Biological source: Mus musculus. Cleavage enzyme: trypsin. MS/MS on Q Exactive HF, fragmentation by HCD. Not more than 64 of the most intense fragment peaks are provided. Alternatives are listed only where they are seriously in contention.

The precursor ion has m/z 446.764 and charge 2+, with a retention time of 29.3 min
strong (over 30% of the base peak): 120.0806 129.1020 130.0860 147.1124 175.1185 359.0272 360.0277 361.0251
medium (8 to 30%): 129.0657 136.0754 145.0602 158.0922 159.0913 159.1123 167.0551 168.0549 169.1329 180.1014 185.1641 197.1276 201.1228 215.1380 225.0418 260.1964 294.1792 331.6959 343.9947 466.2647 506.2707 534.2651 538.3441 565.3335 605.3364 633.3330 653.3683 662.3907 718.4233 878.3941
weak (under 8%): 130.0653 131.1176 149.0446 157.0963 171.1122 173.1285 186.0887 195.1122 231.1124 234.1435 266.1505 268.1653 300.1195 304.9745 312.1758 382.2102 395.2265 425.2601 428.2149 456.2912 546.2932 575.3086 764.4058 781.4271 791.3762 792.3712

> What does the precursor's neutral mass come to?
(m/z − 1.00728) × 2 = 891.513 Da.

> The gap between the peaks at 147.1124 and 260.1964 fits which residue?
The gap amounts to 113.0840; the matching residue is leucine or isoleucine (L/I) at residue mass 113.0841.

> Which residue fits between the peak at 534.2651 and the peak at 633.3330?
Between the peaks lies a gap of 99.0679, matching valine (V), for which the residue mass is 99.0684.

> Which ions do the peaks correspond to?
y1 147.1124; y2 260.1964; b4 534.2651; b5 633.3330; y1-H2O 129.1020; y1-NH3 130.0860; y6-H2O 718.4233; a4 506.2707; a5 605.3364; F immonium 120.0806

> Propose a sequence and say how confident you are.
RETFVLK (0.95)

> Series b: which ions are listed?
b4 and b5.

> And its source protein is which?
Proline/serine-rich coiled-coil protein 1 (Psrc1, Q9D0P7), residues 116 to 122.

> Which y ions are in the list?
y1 and y2.

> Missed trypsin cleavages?
1 missed: after R1.